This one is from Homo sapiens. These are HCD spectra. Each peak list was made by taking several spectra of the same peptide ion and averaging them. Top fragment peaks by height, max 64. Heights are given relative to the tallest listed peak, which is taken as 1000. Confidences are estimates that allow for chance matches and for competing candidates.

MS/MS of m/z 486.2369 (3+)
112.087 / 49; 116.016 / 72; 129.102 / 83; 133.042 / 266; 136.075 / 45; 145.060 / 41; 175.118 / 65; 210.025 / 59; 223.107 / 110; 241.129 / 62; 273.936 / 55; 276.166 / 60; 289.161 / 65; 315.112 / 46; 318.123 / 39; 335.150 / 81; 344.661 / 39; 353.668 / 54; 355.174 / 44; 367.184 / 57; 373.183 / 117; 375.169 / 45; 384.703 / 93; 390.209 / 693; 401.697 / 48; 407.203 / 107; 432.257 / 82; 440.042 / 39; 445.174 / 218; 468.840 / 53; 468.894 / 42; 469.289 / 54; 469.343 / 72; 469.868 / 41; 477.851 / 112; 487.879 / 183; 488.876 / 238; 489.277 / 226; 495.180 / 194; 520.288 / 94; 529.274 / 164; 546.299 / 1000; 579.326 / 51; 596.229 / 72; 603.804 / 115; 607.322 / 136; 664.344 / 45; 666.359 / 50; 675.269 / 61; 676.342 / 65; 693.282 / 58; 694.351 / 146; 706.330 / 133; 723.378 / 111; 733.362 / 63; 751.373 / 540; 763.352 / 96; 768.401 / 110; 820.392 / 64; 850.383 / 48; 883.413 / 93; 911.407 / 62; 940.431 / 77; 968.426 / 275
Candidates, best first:
#1 SYRISSGC(+57.02)GVTRN, probability 0.99
Chemical formula: C58H97N21O21S | Protein match: Keratin, type II cuticular Hb5 (KRT85, P78386) | Location: 5-17 | Protein's organism: Homo sapiens | Residues the ladder does not order: S1-Y2, R12-N13
Annotated peaks: {"y2": 289.161, "y3": 390.209, "y4": 489.277, "y5": 546.299, "y6": 706.330, "y6^2+": 353.668, "y7": 763.352, "y8": 850.383, "y11^2+": 603.804, "b3": 407.203, "b4": 520.288, "b5": 607.322, "b6": 694.351, "b7": 751.373, "b8": 911.407, "b9": 968.426, "y3-NH3": 373.183, "y5-NH3": 529.274, "y6-H2O^2+": 344.661, "b6-H2O": 676.342, "b7-H2O": 733.362, "b7-H2O^2+": 367.184, "a2": 223.107, "a5": 579.326, "a6": 666.359, "a7": 723.378, "a8": 883.413, "a9": 940.431, "int SG": 145.060, "imm. R-NH3": 112.087, "imm. C(cam)": 133.042, "imm. Y": 136.075}